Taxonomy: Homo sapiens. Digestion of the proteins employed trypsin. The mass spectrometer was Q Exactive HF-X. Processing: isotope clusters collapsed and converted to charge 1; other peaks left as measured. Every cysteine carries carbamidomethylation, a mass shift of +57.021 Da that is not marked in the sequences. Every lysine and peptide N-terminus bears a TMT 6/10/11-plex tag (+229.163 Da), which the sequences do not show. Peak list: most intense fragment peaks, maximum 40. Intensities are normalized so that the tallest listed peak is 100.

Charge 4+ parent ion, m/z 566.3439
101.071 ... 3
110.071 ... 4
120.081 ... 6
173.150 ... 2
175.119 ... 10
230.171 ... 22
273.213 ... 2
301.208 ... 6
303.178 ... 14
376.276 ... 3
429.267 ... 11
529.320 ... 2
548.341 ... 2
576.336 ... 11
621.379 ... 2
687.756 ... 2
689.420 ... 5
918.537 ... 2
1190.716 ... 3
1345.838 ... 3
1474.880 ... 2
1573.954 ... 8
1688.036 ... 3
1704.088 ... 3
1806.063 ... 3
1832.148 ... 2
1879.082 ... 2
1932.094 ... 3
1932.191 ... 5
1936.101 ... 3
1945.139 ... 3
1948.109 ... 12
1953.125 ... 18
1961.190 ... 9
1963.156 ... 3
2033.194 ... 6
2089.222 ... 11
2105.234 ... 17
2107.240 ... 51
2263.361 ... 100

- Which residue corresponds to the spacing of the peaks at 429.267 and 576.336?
  They sit 147.069 apart, and that matches phenylalanine (F) (residue mass 147.068).

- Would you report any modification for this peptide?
  Modifications to report: none.

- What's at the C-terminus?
  R (arginine).

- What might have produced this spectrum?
  AQFLVEKAKQEQR
Assignment confidence: confident
Could also be: none

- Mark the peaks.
  immonium Q at 101.071, immonium F at 120.081, y1 at 175.119, cleaved tag at 230.171, a1 at 273.213, b1 at 301.208, y2 at 303.178, b2 at 429.267, a3 at 548.341, b3 at 576.336, b4 at 689.420, b8 at 1345.838, y8 at 1474.880, y9 at 1573.954, y12-17 at 1945.139

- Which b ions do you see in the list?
  b1, b2, b3, b4 and b8.

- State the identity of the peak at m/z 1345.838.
  m/z 1345.838 is due to b8, that is, the first 8 residues (AQFLVEKA), charge 1+.